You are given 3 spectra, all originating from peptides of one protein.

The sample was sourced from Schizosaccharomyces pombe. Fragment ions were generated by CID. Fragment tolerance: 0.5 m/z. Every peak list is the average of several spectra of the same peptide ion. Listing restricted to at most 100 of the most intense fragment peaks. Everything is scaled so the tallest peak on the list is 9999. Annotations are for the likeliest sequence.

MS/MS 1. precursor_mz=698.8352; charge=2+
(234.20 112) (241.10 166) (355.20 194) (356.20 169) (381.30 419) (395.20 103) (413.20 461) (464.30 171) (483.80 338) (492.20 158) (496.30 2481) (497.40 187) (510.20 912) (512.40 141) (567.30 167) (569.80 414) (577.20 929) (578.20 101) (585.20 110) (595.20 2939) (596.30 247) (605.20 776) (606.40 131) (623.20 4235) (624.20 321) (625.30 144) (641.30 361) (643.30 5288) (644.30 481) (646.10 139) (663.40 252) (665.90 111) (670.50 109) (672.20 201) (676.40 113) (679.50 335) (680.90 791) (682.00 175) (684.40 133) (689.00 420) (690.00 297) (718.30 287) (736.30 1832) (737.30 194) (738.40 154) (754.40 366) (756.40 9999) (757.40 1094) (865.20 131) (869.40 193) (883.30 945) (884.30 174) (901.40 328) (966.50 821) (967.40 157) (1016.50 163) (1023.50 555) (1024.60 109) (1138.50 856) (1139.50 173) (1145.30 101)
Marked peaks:
| m/z | ion |
|---|---|
| 381.30 | y3 +FSK |
| 496.30 | y4 +D |
| 643.30 | y5 +F |
| 756.40 | y6 +L |
| 966.50 | y8 +PI |
| 483.80 | y8(2+) |
| 1023.50 | y9 +G |
| 1138.50 | y10 +D |
| 569.80 | y10(2+) |
| 641.30 | b6 |
| 754.40 | b7 +L |
| 901.40 | b8 +F |
| 413.20 | b4-18 |
| 510.20 | b5-18 |
| 623.20 | b6-18 |
| 736.30 | b7-18 |
| 883.30 | b8-18 |
| 497.40 | y4 iso1 |
| 624.20 | b6-18 iso1 |
| 644.30 | y5 iso1 |
| 737.30 | b7-18 iso1 |
| 757.40 | y6 iso1 |
| 884.30 | b8-18 iso1 |
| 967.40 | y8 iso1 |
| 1024.60 | y9 iso1 |
| 1139.50 | y10 iso1 |
Top hit: EEDGPILFDFSK
Confidence: almost certain

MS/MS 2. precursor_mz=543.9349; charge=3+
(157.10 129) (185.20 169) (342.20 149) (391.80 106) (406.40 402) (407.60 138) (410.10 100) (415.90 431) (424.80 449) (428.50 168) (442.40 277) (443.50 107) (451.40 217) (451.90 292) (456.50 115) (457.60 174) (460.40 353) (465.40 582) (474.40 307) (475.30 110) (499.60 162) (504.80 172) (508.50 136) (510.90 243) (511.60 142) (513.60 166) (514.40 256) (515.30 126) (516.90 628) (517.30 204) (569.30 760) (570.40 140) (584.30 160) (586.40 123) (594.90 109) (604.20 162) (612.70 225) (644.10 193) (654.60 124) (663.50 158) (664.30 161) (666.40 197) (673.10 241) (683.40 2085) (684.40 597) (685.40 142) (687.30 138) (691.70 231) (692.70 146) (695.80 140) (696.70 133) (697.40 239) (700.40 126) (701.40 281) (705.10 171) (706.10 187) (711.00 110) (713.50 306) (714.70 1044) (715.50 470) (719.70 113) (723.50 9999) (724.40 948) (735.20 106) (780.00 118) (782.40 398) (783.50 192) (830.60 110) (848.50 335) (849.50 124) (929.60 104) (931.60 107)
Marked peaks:
| m/z | ion |
|---|---|
| 406.40 | y4 |
| 683.40 | y6 +NY |
| 782.40 | y7 +V |
| 673.10 | y12(2+) |
| 723.50 | y13(2+) +T |
| 442.40 | b4 |
| 701.40 | b7 +SGD |
| 848.50 | b8 +M[+15.9949] |
| 424.80 | b8(2+) |
| 474.40 | b9(2+) +V |
| 714.70 | y13-18(2+) |
| 415.90 | b8-18(2+) |
| 443.50 | b4 iso1 |
| 783.50 | y7 iso1 |
| 849.50 | b8 iso1 |
Top hit: AITRSGDM[+15.9949]VNYTTGK
Confidence: almost certain

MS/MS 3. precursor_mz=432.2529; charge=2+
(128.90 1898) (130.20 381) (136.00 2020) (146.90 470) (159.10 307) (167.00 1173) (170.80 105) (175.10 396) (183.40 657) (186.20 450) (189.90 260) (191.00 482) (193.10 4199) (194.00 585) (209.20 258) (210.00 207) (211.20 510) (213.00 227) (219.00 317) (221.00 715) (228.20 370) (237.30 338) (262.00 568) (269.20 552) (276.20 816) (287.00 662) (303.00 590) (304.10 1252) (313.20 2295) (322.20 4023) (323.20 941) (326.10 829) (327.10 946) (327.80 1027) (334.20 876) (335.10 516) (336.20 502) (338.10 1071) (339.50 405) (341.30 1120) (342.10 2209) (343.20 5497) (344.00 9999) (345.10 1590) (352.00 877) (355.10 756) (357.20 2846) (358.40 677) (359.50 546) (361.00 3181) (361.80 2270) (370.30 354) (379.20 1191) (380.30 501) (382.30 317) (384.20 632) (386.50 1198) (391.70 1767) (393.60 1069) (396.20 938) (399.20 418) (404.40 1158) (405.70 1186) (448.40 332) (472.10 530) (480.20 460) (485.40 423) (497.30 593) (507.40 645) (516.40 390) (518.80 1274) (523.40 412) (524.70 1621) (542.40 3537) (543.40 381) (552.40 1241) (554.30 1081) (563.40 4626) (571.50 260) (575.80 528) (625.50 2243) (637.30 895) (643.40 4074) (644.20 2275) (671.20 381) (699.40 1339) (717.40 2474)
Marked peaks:
| m/z | ion |
|---|---|
| 357.20 | y3 +PIK |
| 485.40 | y4 +K |
| 542.40 | y5 +G |
| 643.40 | y6 +T |
| 221.00 | b2 +GY |
| 379.20 | b4 +TG |
| 507.40 | b5 +K |
| 717.40 | b7 +PI |
| 304.10 | b3-18 |
| 699.40 | b7-18 |
| 193.10 | a2 |
| 322.20 | b3 or y6(2+) |
| 136.00 | immonium Y |
| 358.40 | y3 iso1 |
| 543.40 | y5 iso1 |
Top hit: GYTGKPIK
Confidence: almost certain

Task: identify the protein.
Glucose-6-phosphate isomerase (pgi1, P78917).

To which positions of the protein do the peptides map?
EEDGPILFDFSK (51-62), GYTGKPIK (148-155), AITRSGDMVNYTTGK (368-382).

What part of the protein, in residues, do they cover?
35 of 550 residues, which is 6%.